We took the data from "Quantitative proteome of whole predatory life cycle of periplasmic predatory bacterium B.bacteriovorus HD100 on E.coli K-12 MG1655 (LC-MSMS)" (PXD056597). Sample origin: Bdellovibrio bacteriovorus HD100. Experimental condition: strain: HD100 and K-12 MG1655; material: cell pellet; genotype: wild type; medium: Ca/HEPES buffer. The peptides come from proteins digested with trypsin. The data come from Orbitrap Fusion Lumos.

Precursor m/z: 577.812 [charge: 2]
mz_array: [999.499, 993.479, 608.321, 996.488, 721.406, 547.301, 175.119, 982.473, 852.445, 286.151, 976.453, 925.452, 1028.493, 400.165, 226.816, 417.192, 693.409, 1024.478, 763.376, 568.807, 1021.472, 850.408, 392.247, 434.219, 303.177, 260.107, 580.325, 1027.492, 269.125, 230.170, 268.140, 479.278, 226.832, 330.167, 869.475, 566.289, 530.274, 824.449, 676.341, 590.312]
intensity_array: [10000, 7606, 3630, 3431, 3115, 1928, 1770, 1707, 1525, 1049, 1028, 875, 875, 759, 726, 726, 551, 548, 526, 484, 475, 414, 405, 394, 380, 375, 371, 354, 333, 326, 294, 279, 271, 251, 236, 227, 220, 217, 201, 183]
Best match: (tmtpro)-SSEIMQR (very strong)
Elemental formula: C41[13C]7H84N12[15N]2O16S
Bonds covered: 6 of 6
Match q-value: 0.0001
From protein: Adventurous gliding motility protein U (B9G79_14345, A0A1Z3NB59)
Taxon: Bdellovibrio bacteriovorus
Interpreted peaks: 175.119: y1, 286.151: y2-NH3, 303.177: y2, 330.167: internal SEI, 392.247: b1, 417.192: y3-NH3, 434.219: y3, 479.278: b2, 530.274: y4-NH3, 547.301: y4, 568.807: p-H2O++, 580.325: a3, 590.312: b3-H2O, 608.321: b3, 676.341: y5, 693.409: a4, 721.406: b4, 763.376: y6, 824.449: a5, 852.445: b5